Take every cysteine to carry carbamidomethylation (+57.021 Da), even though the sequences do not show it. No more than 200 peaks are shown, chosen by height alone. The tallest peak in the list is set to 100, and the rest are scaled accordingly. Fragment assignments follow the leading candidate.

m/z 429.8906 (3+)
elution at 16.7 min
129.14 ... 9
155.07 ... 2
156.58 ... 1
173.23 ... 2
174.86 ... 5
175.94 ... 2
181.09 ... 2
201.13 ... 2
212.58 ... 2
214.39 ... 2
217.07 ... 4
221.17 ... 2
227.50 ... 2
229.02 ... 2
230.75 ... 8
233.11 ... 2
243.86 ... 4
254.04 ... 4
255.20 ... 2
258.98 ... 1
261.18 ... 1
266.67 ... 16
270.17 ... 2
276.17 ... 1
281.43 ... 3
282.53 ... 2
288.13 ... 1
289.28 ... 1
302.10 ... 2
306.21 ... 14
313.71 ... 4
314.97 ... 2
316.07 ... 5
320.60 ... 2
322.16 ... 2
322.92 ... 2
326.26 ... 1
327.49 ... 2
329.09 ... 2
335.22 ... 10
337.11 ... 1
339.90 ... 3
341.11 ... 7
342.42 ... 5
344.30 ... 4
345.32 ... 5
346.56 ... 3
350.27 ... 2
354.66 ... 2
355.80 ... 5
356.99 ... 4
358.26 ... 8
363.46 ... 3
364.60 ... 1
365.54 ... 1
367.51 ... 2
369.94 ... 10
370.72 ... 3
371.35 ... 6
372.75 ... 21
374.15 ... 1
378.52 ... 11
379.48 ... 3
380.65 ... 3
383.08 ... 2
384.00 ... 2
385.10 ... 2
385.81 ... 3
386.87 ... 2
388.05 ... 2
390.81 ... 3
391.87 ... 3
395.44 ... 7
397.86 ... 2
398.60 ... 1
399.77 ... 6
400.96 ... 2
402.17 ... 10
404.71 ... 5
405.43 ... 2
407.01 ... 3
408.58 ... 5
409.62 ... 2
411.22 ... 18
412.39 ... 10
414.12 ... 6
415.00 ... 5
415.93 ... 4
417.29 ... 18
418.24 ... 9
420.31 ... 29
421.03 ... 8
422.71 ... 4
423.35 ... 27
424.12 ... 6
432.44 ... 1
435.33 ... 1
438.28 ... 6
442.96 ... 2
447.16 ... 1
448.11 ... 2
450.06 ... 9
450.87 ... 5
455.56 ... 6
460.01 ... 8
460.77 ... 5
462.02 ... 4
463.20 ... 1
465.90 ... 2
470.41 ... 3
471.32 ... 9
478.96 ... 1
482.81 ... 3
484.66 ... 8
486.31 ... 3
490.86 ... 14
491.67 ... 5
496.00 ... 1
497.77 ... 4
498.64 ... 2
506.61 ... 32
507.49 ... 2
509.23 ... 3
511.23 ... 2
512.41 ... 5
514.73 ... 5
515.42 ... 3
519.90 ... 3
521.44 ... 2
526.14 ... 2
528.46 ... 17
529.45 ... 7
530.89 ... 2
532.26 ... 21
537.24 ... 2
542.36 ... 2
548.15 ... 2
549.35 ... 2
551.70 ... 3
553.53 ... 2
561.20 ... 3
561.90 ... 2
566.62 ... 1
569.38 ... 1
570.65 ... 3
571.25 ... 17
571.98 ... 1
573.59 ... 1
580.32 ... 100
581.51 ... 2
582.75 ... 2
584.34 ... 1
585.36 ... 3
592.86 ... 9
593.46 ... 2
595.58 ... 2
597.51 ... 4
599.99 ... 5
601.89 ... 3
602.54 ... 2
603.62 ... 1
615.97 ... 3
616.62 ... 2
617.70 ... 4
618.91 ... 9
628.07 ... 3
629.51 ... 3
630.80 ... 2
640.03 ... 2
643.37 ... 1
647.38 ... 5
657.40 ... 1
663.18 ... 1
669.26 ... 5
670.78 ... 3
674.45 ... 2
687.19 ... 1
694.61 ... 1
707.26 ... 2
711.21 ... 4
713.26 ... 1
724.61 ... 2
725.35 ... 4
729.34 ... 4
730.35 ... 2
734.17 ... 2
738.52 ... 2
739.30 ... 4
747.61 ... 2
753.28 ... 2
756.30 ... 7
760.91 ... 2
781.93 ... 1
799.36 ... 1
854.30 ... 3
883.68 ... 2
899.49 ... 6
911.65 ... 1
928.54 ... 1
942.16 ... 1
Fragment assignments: y2 +MR (306.21), y4 +PE (532.26), y4++ (266.67), y5 +H (669.26), y5++ (335.22), y7 +TE (899.49), y7++ (450.06), y8++ +L (506.61), y9++ +F (580.32), b6++ (378.52), y3-H2O (417.29), y9-H2O++ (571.25), b6-H2O++ (369.94)
Call: KFLTEHPEMR
Match confidence: 99%
Other candidates: nothing close
Mods: none
Elemental formula: C57H90N16O16S
Monoisotopic mass: 1286.6441 Da
Mass error: +4.5 ppm
Cleavages seen: 6 of 9
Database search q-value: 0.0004
Measured neutral mass: 1286.650 Da
Order taken from the database: T4-E5, P7-E8, M9-R10

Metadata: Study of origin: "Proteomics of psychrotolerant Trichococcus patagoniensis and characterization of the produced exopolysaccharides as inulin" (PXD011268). Sample organism: Trichococcus patagoniensis. The peptides result from digestion with trypsin. The mass spectrometer used was LTQ Orbitrap, with CID as the fragmentation method. Low-resolution MS/MS; allow 0.5 m/z on fragment masses.